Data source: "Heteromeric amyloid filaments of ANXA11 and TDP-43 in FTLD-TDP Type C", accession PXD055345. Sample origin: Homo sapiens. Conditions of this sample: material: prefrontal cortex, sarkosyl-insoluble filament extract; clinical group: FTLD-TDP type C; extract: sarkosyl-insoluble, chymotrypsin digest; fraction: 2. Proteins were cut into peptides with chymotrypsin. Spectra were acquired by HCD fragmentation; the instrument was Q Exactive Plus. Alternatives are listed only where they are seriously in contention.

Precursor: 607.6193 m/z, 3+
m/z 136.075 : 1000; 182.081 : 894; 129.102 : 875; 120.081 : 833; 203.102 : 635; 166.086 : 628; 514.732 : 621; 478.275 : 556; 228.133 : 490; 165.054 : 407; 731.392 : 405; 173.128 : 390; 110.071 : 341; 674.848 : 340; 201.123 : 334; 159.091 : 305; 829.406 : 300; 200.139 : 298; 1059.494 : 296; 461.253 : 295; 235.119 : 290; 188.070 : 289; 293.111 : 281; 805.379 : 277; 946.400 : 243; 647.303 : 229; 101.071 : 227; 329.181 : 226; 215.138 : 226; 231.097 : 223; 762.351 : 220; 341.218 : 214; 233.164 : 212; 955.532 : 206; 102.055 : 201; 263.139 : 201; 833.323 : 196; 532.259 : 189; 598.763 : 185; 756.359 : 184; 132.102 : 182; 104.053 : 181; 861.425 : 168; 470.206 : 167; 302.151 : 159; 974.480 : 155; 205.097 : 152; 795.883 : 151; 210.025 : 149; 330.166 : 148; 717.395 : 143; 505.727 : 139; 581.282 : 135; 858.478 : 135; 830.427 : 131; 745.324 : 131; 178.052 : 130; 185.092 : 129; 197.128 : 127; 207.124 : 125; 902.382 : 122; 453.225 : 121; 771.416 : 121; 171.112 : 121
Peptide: TESDREDLLPHFAQY
Confidence: near certain
Competing matches: none
Formula: C80H117N21O28 | Calculated monoisotopic mass: 1819.8377 Da | Bonds covered: 7 of 14 | Stretches of unproven order: T1-E2, S3-D7, P10-H11, F12-A13
Fragment annotation:
101.071	imm(Q)
102.055	imm(E)
110.071	imm(H)
120.081	imm(F)
136.075	imm(Y)
182.081	y1
203.102	a2
231.097	b2
293.111	y2-NH3
453.225	internal-PHFA
581.282	internal-PHFAQ
647.303	b11^2+
745.324	y6-NH3
756.359	b13^2+
762.351	y6
795.883	y13^2+
833.323	b7
946.400	b8
1059.494	b9